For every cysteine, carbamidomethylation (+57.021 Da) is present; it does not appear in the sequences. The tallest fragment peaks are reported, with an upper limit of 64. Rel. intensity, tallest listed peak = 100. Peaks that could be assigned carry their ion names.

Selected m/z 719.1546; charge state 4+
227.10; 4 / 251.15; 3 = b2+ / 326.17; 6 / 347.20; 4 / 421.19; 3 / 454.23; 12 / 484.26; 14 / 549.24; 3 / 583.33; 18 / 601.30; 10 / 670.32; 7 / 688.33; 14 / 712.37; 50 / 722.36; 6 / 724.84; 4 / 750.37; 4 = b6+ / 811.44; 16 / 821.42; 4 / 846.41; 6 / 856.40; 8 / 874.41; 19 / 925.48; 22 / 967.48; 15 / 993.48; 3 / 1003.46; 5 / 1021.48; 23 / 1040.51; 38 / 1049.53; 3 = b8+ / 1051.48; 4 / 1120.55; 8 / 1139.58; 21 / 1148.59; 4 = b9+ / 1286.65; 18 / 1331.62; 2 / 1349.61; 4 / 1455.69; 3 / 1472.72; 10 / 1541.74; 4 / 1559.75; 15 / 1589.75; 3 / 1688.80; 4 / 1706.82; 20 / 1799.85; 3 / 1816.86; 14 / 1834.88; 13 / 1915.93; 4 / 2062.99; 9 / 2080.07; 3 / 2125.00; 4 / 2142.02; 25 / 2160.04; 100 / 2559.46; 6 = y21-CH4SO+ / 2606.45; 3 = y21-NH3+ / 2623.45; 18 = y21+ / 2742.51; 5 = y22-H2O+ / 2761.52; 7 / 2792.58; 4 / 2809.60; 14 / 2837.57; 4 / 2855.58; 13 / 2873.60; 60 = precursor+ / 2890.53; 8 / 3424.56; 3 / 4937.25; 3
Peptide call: LHSFQHWLVKLIIKQM(ox)M(ox)LIHTPK (prob. 0.60)
Measured neutral mass: 2872.589 Da

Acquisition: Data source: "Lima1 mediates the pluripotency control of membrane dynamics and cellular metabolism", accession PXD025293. This sample is of Mus musculus origin. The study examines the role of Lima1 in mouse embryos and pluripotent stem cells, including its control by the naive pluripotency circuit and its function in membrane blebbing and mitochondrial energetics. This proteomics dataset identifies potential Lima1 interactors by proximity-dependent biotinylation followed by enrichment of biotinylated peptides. Recorded for this sample: treatment: proximity-dependent biotinylation of Lima1 interactors; extract: anti-biotin antibody enrichment of biotinylated peptides. Proteolysis was carried out with trypsin. Instrument | timsTOF Pro. Charge deconvolution was applied to those fragments whose charge was readable.